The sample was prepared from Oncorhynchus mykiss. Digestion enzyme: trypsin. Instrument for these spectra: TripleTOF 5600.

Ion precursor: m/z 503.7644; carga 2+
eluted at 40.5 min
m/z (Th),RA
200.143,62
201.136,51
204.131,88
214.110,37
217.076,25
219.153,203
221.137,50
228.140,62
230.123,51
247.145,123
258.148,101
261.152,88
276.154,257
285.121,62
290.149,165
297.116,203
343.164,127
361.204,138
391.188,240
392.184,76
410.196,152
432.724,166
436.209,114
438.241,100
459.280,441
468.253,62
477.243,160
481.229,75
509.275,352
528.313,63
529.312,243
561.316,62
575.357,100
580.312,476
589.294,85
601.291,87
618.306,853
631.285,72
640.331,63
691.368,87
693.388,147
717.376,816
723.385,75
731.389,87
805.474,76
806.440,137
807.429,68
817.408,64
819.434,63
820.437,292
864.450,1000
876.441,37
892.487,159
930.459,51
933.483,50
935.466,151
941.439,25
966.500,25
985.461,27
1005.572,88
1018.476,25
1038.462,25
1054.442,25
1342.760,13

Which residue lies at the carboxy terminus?
Lysine, K.

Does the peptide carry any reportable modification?
No, none.

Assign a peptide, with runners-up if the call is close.
AAFVNIDEK
Probability correct: 0.99

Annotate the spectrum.
276.15: y2 +EK; 391.19: y3 +D; 618.31: y5 +NI; 717.38: y6 +V; 864.45: y7 +F; 432.72: y7²⁺; 935.47: y8 +A; 468.25: y8²⁺; 290.15: b3 +AAF; 258.15: y2-H2O; 601.29: y5-NH3; 247.15: int(FV)

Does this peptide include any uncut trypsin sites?
It has none.

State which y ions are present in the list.
y2, y3, y5, y6, y7 and y8.

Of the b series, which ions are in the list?
b3.